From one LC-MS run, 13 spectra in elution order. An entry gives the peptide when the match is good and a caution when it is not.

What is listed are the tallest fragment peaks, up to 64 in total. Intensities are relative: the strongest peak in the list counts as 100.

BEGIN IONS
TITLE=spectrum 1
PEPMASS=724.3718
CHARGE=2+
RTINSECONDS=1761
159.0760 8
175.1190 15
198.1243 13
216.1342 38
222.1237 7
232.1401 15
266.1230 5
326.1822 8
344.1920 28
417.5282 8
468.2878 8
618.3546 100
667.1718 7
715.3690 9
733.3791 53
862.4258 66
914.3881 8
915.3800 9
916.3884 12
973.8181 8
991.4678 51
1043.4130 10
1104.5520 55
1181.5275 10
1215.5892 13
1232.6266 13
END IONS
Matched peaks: 175.1190 y_1 | 618.3546 y_5 | 733.3791 y_6 | 862.4258 y_7 | 991.4678 y_8 | 1104.5520 y_9 | 216.1342 b_2 | 344.1920 b_3 | 1215.5892 y_10-17 | 198.1243 b_2-18 | 326.1822 b_3-18
Candidate peptides:
1. SKQLEEN[Deamidated]TTQLR: confident
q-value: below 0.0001
Neutral mass: 1446.729 Da

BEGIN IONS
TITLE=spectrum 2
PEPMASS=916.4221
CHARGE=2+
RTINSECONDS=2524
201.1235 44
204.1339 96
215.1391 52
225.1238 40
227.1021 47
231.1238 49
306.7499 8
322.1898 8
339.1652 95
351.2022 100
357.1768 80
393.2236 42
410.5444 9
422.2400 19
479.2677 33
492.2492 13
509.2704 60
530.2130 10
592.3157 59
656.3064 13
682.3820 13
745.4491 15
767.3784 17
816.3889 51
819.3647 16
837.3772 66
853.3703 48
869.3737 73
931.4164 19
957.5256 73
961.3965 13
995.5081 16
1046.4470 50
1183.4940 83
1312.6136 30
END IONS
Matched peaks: 204.1339 y_2 | 351.2022 y_3 | 422.2400 y_4 | 509.2704 y_5 | 816.3889 y_8 | 931.4164 y_9 | 1046.4470 y_10 | 1183.4940 y_11 | 656.3064 y_12^2+ | 357.1768 b_3 | 492.2492 y_5-17 | 225.1238 b_2-18 | 339.1652 b_3-18 | 767.3784 b_6-18 | 215.1391 a_2
Candidate peptides:
1. ELNYKHDDGSYSAFGK via the M+1 peak: confident
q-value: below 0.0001
Neutral mass: 1830.830 Da (M+1 peak)

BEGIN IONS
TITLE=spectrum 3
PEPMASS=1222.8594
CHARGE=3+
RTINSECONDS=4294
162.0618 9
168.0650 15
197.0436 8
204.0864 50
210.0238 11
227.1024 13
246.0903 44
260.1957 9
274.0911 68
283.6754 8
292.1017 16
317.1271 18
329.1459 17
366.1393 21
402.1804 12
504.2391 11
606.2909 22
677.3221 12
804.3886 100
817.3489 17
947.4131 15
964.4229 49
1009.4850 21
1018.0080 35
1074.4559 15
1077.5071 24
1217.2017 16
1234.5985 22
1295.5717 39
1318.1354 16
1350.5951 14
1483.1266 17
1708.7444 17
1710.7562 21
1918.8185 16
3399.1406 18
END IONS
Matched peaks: 260.1957 y_2 | 606.2909 y_5 | 804.3886 y_7 | 964.4229 y_8 | 1077.5071 y_9 | 1350.5951 b_25^2+
Candidate peptides:
1. GTEQEKEEQPEAGGC[Carbamidomethyl]THASEQM[Oxidation]GVLC[Carbamidomethyl]PTGC[Carbamidomethyl]ELK via the M+3 peak: tentative
2. GTEQEKEEQPEAGGC[Carbamidomethyl]TH[Oxidation]ASEQMGVLC[Carbamidomethyl]PTGC[Carbamidomethyl]ELK via the M+3 peak: doubtful
Neutral mass: 3665.556 Da (M+3 peak)

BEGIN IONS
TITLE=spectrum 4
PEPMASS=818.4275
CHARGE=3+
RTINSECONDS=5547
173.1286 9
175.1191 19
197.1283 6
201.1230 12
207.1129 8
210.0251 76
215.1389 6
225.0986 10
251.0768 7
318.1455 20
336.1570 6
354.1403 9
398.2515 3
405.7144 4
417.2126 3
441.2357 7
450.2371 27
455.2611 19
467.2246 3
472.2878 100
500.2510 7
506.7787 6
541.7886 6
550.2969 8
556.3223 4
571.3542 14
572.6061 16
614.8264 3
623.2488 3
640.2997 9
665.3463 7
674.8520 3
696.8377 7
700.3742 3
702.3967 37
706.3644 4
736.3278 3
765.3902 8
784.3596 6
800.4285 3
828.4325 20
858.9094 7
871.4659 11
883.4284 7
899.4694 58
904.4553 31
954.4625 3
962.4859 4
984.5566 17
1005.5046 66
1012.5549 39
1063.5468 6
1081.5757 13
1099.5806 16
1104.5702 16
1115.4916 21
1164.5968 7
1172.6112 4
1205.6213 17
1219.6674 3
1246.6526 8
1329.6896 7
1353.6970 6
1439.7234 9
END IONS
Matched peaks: 175.1191 y_1 | 472.2878 y_4 | 571.3542 y_5 | 702.3967 y_6 | 904.4553 y_8 | 1005.5046 y_9 | 1104.5702 y_10 | 1205.6213 y_11 | 1439.7234 y_13 | 398.2515 b_3 | 556.3223 b_5 | 700.3742 b_7 | 828.4325 b_8 | 899.4694 b_9 | 450.2371 b_9^2+ | 1012.5549 b_10 | 506.7787 b_10^2+ | 1099.5806 b_11 | 550.2969 b_11^2+ | 1246.6526 b_12 | 455.2611 y_4-17 | 405.7144 b_8-18^2+ | 441.2357 b_9-18^2+ | 1081.5757 b_11-18 | 541.7886 b_11-17^2+ | 614.8264 b_12-18^2+ | 1329.6896 b_13-18 | 665.3463 b_13-18^2+ | 984.5566 a_10 | 173.1286 internal IS-28 | 197.1283 internal VP | 201.1230 internal IS | 318.1455 internal SFT-18 | 336.1570 internal SFT
Candidate peptides:
1. RLQGTGSQAISFTVTSDMVPSIR via the M+2 peak: confident
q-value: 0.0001
Neutral mass: 2452.261 Da (M+2 peak)

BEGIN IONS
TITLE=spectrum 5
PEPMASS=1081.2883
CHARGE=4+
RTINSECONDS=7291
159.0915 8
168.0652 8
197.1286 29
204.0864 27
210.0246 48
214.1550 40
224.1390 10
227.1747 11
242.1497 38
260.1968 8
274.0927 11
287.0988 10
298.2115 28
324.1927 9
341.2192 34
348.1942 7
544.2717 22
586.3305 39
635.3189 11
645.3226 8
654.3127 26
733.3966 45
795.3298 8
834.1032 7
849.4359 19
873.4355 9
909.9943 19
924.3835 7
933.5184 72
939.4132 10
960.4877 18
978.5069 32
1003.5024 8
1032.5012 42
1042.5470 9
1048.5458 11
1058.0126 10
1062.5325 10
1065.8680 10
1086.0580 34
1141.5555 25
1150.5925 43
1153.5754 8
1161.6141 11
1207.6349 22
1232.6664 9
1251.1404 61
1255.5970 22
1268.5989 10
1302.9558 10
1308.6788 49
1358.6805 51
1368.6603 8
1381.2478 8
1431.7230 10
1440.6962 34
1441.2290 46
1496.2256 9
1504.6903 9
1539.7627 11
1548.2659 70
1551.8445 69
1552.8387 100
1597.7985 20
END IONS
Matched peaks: 586.3305 y_5 | 733.3966 y_6 | 933.5184 y_8 | 1048.5458 y_9 | 1161.6141 y_10 | 1232.6664 y_11 | 242.1497 b_2 | 341.2192 b_3 | 224.1390 b_2-18 | 324.1927 b_3-17 | 654.3127 b_6-17 | 939.4132 b_9-18 | 214.1550 a_2 | 287.0988 internal NGD | 348.1942 internal TVF
Candidate peptides:
1. QLVSNENGDLVSRYTDDLETQHVFAKEAIDTVFPSNIR via the M+1 peak: tentative
2. QLVSNEN[Deamidated]GDLVSRYTDDLETQHVFAKEAIDTVFPSNIR: doubtful
Neutral mass: 4321.124 Da (M+1 peak)

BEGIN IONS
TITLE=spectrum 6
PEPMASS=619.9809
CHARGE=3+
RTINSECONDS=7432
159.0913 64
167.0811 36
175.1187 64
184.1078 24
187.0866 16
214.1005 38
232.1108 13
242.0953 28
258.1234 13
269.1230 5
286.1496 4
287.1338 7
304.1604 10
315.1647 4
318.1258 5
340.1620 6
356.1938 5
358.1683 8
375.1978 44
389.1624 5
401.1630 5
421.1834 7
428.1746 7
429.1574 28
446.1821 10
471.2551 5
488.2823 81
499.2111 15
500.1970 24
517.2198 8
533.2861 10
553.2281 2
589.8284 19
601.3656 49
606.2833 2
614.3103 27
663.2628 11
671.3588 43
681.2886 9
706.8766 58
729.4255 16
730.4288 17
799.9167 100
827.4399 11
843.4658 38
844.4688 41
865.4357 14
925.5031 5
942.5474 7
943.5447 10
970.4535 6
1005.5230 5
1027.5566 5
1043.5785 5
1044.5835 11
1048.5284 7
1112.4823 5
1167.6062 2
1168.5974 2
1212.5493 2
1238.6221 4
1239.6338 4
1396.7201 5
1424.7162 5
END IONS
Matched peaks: none made
Candidate peptides: unknown
Neutral mass: 1856.921 Da

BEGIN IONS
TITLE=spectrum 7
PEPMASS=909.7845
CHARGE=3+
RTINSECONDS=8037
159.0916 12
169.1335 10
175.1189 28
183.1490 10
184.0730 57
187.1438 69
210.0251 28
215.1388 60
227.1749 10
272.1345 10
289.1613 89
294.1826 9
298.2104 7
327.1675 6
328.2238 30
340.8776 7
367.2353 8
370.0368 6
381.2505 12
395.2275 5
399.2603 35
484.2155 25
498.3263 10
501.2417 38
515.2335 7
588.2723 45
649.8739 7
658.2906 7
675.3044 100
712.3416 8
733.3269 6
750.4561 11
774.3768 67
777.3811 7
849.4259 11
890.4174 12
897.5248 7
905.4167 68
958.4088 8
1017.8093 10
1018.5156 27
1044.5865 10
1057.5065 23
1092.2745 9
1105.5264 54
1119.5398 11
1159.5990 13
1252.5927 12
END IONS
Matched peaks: 175.1189 y_1 | 289.1613 y_2 | 501.2417 y_4 | 588.2723 y_5 | 675.3044 y_6 | 774.3768 y_7 | 905.4167 y_8 | 1105.5264 y_10 | 1252.5927 y_11 | 1057.5065 y_18^2+ | 215.1388 b_2 | 328.2238 b_3 | 399.2603 b_4 | 498.3263 b_5 | 272.1345 y_2-17 | 484.2155 y_4-17 | 381.2505 b_4-18 | 187.1438 a_2 | 227.1749 internal LL | 298.2104 internal LLA | 159.0916 immonium W
Candidate peptides:
1. TLLAVGGWNFGTQQFSIMVSSPDNR via the M+2 peak: leaning
2. TLLAVGGWN[Deamidated]FGTQQFSIMVSSPDNR via the M+1 peak: doubtful
Neutral mass: 2726.332 Da (M+2 peak)

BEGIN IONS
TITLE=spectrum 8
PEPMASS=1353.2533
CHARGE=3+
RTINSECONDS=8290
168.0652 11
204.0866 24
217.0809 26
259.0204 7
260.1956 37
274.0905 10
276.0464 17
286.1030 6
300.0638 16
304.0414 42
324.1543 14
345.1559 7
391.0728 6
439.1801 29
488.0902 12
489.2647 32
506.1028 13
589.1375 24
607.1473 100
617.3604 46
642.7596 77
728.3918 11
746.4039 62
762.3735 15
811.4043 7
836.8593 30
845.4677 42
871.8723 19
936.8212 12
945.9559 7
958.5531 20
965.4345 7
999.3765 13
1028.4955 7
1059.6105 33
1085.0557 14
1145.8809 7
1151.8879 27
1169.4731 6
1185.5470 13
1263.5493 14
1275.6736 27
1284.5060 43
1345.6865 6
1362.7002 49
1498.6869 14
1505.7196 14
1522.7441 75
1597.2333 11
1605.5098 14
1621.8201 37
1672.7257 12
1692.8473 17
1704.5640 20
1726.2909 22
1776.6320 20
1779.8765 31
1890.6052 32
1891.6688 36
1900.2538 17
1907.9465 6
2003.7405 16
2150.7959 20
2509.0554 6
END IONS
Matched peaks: 260.1956 y_2 | 489.2647 y_4 | 617.3604 y_5 | 746.4039 y_6 | 845.4677 y_7 | 958.5531 y_8 | 1059.6105 y_9 | 1275.6736 y_11 | 1362.7002 y_12 | 1522.7441 y_13 | 1621.8201 y_14 | 811.4043 y_14^2+ | 1692.8473 y_15 | 1779.8765 y_16 | 1907.9465 y_17 | 1726.2909 y_30^2+ | 304.0414 b_2 | 391.0728 b_3 | 506.1028 b_4 | 607.1473 b_5 | 1605.5098 b_13 | 1704.5640 b_14 | 2003.7405 b_17 | 2150.7959 b_18 | 728.3918 y_6-18 | 1345.6865 y_12-17 | 1505.7196 y_13-17 | 945.9559 y_17-17^2+ | 1498.6869 y_26-17^2+ | 488.0902 b_4-18 | 589.1375 b_5-18 | 936.8212 b_16-18^2+ | 276.0464 a_2 | 217.0809 internal DT | 324.1543 internal PPE | 439.1801 internal PPED
Candidate peptides:
1. C[Pyro-carbamidomethyl]C[Carbamidomethyl]SDTPPEDC[Carbamidomethyl]ERDVADLFQSAVC[Carbamidomethyl]SSETLVEKNDLK: fairly confident
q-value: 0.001
Neutral mass: 4056.738 Da

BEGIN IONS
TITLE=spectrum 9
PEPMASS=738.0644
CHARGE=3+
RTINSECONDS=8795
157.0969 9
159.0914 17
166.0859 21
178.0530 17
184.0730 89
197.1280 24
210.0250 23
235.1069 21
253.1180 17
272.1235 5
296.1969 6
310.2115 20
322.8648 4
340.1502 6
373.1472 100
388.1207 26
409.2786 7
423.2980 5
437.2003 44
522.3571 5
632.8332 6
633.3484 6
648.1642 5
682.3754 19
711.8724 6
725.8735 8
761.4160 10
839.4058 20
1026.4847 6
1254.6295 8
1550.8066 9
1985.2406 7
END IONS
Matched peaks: 166.0859 y_1 | 253.1180 y_2 | 340.1502 y_3 | 437.2003 y_4 | 197.1280 b_2 | 296.1969 b_3 | 409.2786 b_4 | 522.3571 b_5 | 682.3754 b_13^2+ | 235.1069 y_2-18 | 272.1235 internal PSS | 310.2115 internal PVL | 423.2980 internal PVLL | 159.0914 immonium W
Candidate peptides:
1. VPVLLGVTNHEFGWILPSSF: fairly confident
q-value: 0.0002
Neutral mass: 2211.171 Da

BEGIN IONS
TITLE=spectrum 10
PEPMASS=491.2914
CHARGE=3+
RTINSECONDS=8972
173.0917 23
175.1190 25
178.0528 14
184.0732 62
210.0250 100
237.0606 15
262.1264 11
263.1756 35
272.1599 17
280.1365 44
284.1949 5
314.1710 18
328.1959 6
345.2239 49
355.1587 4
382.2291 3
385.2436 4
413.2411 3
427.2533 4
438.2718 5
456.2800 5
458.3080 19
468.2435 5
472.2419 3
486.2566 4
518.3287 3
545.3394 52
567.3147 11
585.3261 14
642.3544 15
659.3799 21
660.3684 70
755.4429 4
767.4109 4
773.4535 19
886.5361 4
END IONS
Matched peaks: 175.1190 y_1 | 660.3684 y_5 | 773.4535 y_6 | 886.5361 y_7 | 486.2566 b_4 | 585.3261 b_5 | 642.3544 y_5-18 | 755.4429 y_6-18 | 468.2435 b_4-18 | 567.3147 b_5-18
Candidate peptides:
1. RMTPVLIREVTR via the M+1 peak: tentative
Neutral mass: 1470.852 Da (M+1 peak)

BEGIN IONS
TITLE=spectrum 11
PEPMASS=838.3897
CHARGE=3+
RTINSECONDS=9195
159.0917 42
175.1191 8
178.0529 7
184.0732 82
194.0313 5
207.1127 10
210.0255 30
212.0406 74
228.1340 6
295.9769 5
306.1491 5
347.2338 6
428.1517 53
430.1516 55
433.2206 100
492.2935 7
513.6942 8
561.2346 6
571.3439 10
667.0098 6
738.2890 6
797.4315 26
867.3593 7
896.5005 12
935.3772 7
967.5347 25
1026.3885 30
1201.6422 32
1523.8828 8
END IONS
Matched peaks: 175.1191 y_1 | 797.4315 y_6 | 896.5005 y_7 | 967.5347 y_8 | 1201.6422 y_10 | 738.2890 b_6 | 1026.3885 b_8 | 159.0917 immonium W
Candidate peptides:
1. M[Oxidation]PVC[Carbamidomethyl]YAQC[Carbamidomethyl]WVYAAVFNTFLR via the M+1 peak: fairly confident
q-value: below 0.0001
Neutral mass: 2512.147 Da (M+1 peak)

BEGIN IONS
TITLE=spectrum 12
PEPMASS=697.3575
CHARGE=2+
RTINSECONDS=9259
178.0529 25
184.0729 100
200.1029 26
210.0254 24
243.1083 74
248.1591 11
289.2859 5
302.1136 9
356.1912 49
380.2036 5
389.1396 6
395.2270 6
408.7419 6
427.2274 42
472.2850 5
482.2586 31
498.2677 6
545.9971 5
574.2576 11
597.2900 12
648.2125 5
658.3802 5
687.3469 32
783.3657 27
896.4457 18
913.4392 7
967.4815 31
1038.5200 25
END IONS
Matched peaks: 248.1591 y_2 | 395.2270 y_3 | 482.2586 y_4 | 597.2900 y_5 | 783.3657 y_6 | 896.4457 y_7 | 967.4815 y_8 | 1038.5200 y_9 | 243.1083 b_2 | 356.1912 b_3 | 427.2274 b_4 | 498.2677 b_5 | 302.1136 internal WD
Candidate peptides:
1. [Carbamyl]-AQLAALWDSFTK: fairly confident
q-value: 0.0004
Neutral mass: 1392.700 Da

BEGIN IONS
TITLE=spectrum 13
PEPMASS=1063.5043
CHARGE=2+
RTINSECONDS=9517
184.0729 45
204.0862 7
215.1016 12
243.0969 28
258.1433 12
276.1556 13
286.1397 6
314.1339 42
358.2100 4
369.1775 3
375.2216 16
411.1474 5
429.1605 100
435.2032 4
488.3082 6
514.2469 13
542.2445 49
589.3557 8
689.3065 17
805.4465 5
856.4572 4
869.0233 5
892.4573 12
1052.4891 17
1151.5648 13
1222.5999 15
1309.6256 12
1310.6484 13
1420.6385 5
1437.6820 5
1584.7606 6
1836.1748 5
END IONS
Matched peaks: 276.1556 y_2 | 375.2216 y_3 | 488.3082 y_4 | 589.3557 y_5 | 892.4573 y_8 | 1052.4891 y_9 | 1151.5648 y_10 | 1222.5999 y_11 | 1309.6256 y_12 | 1437.6820 y_13 | 1584.7606 y_14 | 243.0969 b_2 | 314.1339 b_3 | 429.1605 b_4 | 542.2445 b_5 | 689.3065 b_6 | 258.1433 y_2-18 | 1420.6385 y_13-17 | 411.1474 b_4-18 | 215.1016 a_2 | 286.1397 a_3 | 514.2469 a_5
Candidate peptides:
1. [Formyl]-DVADLFQSAVC[Carbamidomethyl]SSETLVEK: fairly confident
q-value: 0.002
Neutral mass: 2124.994 Da

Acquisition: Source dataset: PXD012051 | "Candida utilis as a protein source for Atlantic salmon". In terms of species, the sample is from Salmo salar. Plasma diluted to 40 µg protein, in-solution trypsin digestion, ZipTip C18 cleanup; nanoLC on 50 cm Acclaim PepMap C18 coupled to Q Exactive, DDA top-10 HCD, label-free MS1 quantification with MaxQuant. Experimental condition: material: blood plasma. For digestion, trypsin was used. MS instrument: Q Exactive.